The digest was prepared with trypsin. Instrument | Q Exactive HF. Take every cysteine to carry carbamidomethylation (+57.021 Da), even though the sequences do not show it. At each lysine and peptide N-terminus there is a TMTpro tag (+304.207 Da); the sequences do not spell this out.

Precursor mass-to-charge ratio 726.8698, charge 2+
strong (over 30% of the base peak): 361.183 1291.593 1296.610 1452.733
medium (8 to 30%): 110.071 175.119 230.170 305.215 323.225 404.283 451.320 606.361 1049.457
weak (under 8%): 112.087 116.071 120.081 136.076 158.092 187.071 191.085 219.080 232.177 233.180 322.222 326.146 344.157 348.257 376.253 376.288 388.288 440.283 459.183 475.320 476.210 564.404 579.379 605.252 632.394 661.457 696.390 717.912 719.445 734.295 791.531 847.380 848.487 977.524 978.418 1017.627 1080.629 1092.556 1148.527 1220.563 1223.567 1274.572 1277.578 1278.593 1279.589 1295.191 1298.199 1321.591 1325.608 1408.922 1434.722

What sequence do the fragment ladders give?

The precursor appears at m/z 726.8698 with charge 2+; its neutral mass is 1451.725 Da.

y ladder, read from the C-terminal end, beginning with water plus a proton (19.018):
y1 175.119: +156.101 = R
y? 361.183: +186.064 = perhaps W, or A + D, or E + G (order unknown)
y? 476.210: +115.027 = a mass that would fit D
y? 605.252: +129.042 = E
y? 734.295: +129.043 = E
y? 847.380: +113.085 = L/I
y? 978.418: +131.038 = M
y? 1049.457: +71.039 = A
From the final y ion to the full peptide (MH+): 403.28 = V with the terminal +304.21

The b ions, taken from the N-terminus, build up from a proton (1.007):
b1 404.283: +403.276 = V with the terminal +304.21
b2 475.320: +71.037 = A
b3 606.361: +131.041 = M
b4 719.445: +113.084 = L/I
b5 848.487: +129.042 = E
b6 977.524: +129.037 = E
b7 1092.556: +115.032 = a mass that would fit D
MH+ minus water minus the last b ion: 342.17 = perhaps R + W (order unknown)

That gives VAMLEE(115.032 Da)(186.064 Da)R; these steps do not settle the rest. L = Leu or Ile.

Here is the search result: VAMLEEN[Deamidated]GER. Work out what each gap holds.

115.032 = N[Deamidated] (calculated 115.027)
186.064 = GE (calculated 186.064)
Its calculated mass is 1451.725 Da, and the precursor gives 1451.725.

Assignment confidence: 99%
Fragment assignments: y1+ (175.119); y3+ (361.183); y4+ (476.210); y5+ (605.252); y6+ (734.295); y7+ (847.380); y8+ (978.418); y9+ (1049.457); b1+ (404.283); b2+ (475.320); b3+ (606.361); b4+ (719.445); b5+ (848.487); b6+ (977.524); b7+ (1092.556); y1-NH3+ (158.092); y3-NH3+ (344.157); y4-NH3+ (459.183); a1+ (376.288); p+ (1452.733); imm. R-NH3 (112.087); intact tag (305.215)